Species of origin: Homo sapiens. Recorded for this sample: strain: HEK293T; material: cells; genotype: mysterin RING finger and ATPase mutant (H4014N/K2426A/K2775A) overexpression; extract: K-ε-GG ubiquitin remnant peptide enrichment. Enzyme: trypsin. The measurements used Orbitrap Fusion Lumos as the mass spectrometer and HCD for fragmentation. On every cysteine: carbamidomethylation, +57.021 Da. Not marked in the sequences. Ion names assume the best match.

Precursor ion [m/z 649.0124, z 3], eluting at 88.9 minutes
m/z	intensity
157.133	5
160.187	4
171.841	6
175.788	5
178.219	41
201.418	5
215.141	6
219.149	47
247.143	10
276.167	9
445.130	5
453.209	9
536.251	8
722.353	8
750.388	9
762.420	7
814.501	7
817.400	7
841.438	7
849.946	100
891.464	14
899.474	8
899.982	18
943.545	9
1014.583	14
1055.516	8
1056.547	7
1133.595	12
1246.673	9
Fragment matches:
y2	276.167
y4	536.251
y6	762.420
y7	891.464
y8	1133.595
y9	1246.673
y13++	849.946
y14++	899.474
b2	247.143
y13-NH3++	841.438
a2	219.149
internal-SLDH	453.209
Matches:
1. FVSLDHIK[GG]ELLMETR [99%]
Modifications: a diglycine remnant of ubiquitin on K8; Elemental formula: C86H141N23O26S; Theoretical neutral mass: 1944.0139 Da; Precursor mass error: +0.8 ppm; Share of listed intensity explained: 60%; Protein's organism: Homo sapiens; Order taken from the database: S3-H6, M12-E13, T14-R15